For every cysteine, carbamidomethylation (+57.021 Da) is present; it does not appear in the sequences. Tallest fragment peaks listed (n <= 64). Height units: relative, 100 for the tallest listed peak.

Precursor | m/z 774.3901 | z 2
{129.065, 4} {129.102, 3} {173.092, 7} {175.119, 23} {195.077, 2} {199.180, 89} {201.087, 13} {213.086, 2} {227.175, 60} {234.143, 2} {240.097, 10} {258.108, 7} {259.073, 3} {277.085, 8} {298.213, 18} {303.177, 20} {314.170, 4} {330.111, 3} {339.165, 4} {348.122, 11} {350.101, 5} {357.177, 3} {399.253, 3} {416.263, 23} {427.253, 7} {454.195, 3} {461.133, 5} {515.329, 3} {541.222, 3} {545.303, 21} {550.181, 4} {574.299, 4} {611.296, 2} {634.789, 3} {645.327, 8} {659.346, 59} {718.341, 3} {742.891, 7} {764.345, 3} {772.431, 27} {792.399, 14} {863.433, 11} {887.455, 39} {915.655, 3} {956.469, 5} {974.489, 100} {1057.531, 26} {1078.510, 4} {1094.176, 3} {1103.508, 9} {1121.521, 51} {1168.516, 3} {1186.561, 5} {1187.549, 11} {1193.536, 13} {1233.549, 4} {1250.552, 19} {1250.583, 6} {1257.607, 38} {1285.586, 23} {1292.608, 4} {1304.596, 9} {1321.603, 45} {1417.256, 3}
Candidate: LIAEM[+15.9949]SDINELQR, very strong, 99%
Mods: oxidation on M5
Chemical formula: C64H110N18O24S
Explained intensity: 78%
Cleavages seen: 11 of 12
Neutral mass: 1546.766 Da
Residues the ladder does not order: none
Ion assignments: 175.119 y1, 303.177 y2, 416.263 y3, 545.303 y4, 659.346 y5, 772.431 y6, 887.455 y7, 974.489 y8, 1121.521 y9, 1321.603 y11, 227.175 b2, 298.213 b3, 427.253 b4, 956.469 y8-H2O, 1057.531 y9-CH4SO, 1103.508 y9-H2O, 1186.561 y10-CH4SO, 1233.549 y10-NH3, 1257.607 y11-CH4SO, 199.180 a2, 173.092 int(AE-CO), 201.087 int(AE), 259.073 int(EM[+15.9949]-H2O), 277.085 int(EM[+15.9949]), 314.170 int(IAE), 330.111 int(AEM[+15.9949]-H2O), 339.165 int(INE-H2O), 348.122 int(AEM[+15.9949]), 350.101 int(M[+15.9949]SD), 357.177 int(INE)

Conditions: The sample derives from Drosophila melanogaster. Recorded for this sample: strain: w1118; material: sperm from seminal vesicles; time: 7 days old; medium: cornmeal medium. The proteins had been digested by trypsin. Tandem mass spectra were obtained on Q Exactive.